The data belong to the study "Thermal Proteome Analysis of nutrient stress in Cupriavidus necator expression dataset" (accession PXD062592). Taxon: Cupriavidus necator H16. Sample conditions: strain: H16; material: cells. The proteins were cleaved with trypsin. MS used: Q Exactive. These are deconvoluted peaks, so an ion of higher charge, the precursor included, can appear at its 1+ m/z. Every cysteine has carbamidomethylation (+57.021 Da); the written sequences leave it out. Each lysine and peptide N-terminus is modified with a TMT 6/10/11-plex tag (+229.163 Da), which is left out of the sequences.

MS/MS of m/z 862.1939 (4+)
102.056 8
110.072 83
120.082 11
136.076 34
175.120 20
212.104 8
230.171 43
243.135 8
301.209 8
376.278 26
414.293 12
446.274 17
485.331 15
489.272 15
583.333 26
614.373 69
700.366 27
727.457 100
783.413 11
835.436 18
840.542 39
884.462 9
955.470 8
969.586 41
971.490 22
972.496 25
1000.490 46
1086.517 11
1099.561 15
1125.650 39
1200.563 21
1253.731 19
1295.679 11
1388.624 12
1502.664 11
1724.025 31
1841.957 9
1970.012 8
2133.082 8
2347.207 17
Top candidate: VCPNYHVLTYQVEMLEDTRETYVK
Estimated confidence: 0.90
PTMs: only the fixed ones | Calculated mass: 3444.7463 Da | Mass error: +0.0 ppm | Matched intensity: 43% | Bond coverage: 9 of 23 | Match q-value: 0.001 | From protein: Universal stress protein (H16_A2649, Q0K8E2) | Residues: 38-61 | Taxon: Cupriavidus necator | Neutral mass: 3444.746 Da | Order taken from the database: V1-C2, P3-N4, Y5-H6, L8-T9, V12-D17, T18-V23
Assignments: E immonium 102.056, H immonium 110.072, Y immonium 136.076, cleaved tag 230.171, y1 376.278, b2 489.272, b4 700.366, a6 972.496, b6 1000.490, b7 1099.561, y7 1125.650, b9-H2O 1295.679, y13 1841.957, y14 1970.012, y15 2133.082, y17 2347.207